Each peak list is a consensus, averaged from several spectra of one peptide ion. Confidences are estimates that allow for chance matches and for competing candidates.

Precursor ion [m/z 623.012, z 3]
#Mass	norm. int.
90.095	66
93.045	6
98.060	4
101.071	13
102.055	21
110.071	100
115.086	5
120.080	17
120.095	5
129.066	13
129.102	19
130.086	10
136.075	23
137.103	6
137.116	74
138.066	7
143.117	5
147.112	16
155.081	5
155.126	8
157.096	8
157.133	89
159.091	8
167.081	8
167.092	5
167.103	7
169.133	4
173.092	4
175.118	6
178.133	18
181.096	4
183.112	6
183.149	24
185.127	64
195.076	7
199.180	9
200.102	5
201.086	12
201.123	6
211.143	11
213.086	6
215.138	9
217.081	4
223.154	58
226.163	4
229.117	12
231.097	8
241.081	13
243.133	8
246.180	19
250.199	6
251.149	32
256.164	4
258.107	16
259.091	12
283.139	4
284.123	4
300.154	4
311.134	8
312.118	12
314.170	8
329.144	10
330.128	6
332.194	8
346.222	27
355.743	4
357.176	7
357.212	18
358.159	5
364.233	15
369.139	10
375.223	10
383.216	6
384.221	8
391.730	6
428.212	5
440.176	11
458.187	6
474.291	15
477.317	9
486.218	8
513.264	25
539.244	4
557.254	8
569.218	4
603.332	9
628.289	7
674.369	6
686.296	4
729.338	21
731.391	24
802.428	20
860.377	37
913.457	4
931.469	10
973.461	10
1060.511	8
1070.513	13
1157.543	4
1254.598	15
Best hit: HILLK[Label:13C(6)15N(2)]PSPIMTDEQAR[Label:13C(6)15N(4)]
Posterior probability: 0.99
Alternative assignments: nothing close
PTMs: a heavy SILAC label on K5 and a heavy SILAC label on R16
Calculated mass: 1866.0152 Da
Backbone bonds with an ion: 14 of 15
Protein's organism: Escherichia coli
Order taken from the database: H1-I2
Fragment assignments:
y1: 185.13
y2: 256.16
y3: 384.22
y4: 513.26
y5: 628.29
y6: 729.34
y7: 860.38
y8: 973.46
y9: 1070.51
y10: 1157.54
y11: 1254.60
b2: 251.15
b3: 364.23
b4: 477.32
b6^2+: 355.74
b3-H2O: 346.22
a2: 223.15
int(EQA-H2O): 311.13
int(EQA): 329.14
Q immonium: 101.07
E immonium: 102.06
H immonium: 110.07

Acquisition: The sample under study is from Escherichia coli. For these spectra the fragmentation method was HCD.